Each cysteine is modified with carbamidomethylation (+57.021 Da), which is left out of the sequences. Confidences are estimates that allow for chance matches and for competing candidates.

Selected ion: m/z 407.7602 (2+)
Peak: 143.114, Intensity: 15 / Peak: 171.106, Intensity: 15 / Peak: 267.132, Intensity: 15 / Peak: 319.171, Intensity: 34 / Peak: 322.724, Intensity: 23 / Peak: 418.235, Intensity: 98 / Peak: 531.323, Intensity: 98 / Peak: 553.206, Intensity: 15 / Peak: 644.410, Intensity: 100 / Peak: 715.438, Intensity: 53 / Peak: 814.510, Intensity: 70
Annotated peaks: {"y6": 644.410, "y4": 418.235, "y5": 531.323, "precursor": 814.510, "y7": 715.438, "y3": 319.171}
Top candidate: VAILVSGR 99%
Modified residues: none
Bond coverage: 5 of 7
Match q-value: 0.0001
Neutral mass: 813.506 Da

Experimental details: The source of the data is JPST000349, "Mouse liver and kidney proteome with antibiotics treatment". The sample analysed here came from Mus musculus. Proteins were subjected to digestion with trypsin. The mass spectrometer used for acquisition was TripleTOF 5600.